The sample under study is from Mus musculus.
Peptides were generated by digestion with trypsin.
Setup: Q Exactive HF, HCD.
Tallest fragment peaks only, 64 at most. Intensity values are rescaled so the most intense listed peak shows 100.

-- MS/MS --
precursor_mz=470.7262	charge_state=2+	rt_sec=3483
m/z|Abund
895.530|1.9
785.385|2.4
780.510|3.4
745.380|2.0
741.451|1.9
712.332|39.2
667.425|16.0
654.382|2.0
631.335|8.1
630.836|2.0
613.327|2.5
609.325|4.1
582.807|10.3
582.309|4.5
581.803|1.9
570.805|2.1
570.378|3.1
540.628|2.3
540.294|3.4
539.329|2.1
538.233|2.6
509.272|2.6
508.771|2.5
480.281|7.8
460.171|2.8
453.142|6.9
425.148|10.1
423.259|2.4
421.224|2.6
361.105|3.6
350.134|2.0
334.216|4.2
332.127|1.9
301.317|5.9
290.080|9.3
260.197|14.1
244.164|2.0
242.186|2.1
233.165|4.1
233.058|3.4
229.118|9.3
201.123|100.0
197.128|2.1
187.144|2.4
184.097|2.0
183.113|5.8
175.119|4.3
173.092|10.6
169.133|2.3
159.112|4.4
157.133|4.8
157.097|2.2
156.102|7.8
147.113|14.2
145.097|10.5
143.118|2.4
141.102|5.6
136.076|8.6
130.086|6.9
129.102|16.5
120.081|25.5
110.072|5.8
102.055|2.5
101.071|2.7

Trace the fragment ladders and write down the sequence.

Precursor m/z 470.7262 at 2+ works out to 939.438 Da neutral mass.

y series read C-terminus first; origin at water plus a proton (19.018):
y1 147.113: +128.095 = K
y2 260.197: +113.084 = L/I
y3 423.259: +163.062 = Y
y4 480.281: +57.022 = G
y5 609.325: +129.044 = E
y6 712.332: +103.007 = C
Delta mass, final y ion to intact peptide (MH+): 228.11 = a gap that may be D + L/I, or E + V, or M + P (this step gives no order)

Stepping through the b ions from the N-terminus, beginning from a proton (1.007):
b2 229.118: +228.111 = a gap that may be D + L/I, or E + V, or M + P (this step gives no order)
b3 332.127: +103.009 = C

What the steps support is <gap 228.111>CEGYLK; they leave the rest open. L stands for leucine or isoleucine, which have the same mass.

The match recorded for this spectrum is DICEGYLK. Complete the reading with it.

Gap 228.111 -> DI (228.111)
Calculated mass 939.437 Da; observed 939.438 Da.

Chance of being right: 0.99
Identified fragments:
147.113	y1+
260.197	y2+
423.259	y3+
480.281	y4+
609.325	y5+
712.332	y6+
229.118	b2+
332.127	b3+
129.102	y1-H2O+
130.086	y1-NH3+
242.186	y2-H2O+
201.123	a2+
233.058	CE internal
290.080	CEG internal
350.134	EGY internal
453.142	CEGY internal
102.055	imm(E)
136.076	imm(Y)